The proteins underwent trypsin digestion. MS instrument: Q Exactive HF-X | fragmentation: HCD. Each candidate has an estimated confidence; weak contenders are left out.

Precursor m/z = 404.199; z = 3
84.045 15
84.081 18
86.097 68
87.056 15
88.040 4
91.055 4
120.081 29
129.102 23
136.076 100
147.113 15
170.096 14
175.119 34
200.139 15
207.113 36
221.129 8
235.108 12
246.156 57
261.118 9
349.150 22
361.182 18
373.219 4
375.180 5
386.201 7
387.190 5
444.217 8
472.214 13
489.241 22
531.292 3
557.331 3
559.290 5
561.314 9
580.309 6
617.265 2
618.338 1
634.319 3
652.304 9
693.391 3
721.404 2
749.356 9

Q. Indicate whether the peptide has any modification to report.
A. No, none.

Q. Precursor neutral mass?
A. 1209.575 Da, which is the difference m/z − 1.00728 multiplied by 3.

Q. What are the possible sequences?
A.
* SFNLPYQDAR (prob. 0.99)

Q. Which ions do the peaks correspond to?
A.
136.076 → Y immonium
86.097 → L/I immonium
246.156 → y2
207.113 → a2
175.119 → y1
120.081 → F immonium
489.241 → y4
349.150 → b3
361.182 → y3
87.056 → N immonium
84.045 → Q-NH3 immonium
472.214 → y4-NH3
235.108 → b2
652.304 → y5
749.356 → y6
559.290 → b5
375.180 → y6²⁺
88.040 → D immonium
531.292 → a5

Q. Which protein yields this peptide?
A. ATP-binding cassette sub-family F member 1 (Abcf1, Q6P542), residues 706 to 715.

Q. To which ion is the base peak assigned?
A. For m/z 136.076, the assignment is Y immonium: the immonium ion of tyrosine.

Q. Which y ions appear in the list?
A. y1, y2, y3, y4, y5 and y6.